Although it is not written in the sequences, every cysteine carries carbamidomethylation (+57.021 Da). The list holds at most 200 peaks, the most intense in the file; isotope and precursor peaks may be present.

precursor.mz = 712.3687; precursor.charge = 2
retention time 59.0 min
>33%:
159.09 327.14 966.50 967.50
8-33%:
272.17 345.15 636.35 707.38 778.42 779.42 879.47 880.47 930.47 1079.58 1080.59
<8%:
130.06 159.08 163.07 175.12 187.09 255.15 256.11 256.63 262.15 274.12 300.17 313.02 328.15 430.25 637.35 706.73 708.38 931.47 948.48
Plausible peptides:
* ASWLSTAANFLSR (99%)
Error: -1.9 ppm
Intensity explained: 91%
Cleavages seen: 9 of 12
Taxon: Homo sapiens
Stretches of unproven order: A1-S2, N9-L11
Fragment assignments: 966.50 y9; 159.09 imm W; 327.14 b3-H2O; 967.50 y9 iso1; 778.42 y7; 879.47 y8; 707.38 y6; 1079.58 y10; 345.15 b3; 1080.59 y10 iso1; 880.47 y8 iso1; 636.35 y5; 272.17 int(WL-CO); 779.42 y7 iso1; 274.12 int(SW); 948.48 y9-H2O; 262.15 y2; 300.17 int(WL); 328.15 b3-H2O iso1; 637.35 y5 iso1; 159.08 b2; 256.11 int(SW-H2O); 175.12 y1

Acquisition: organism=Homo sapiens. Ion dissociation was performed by HCD.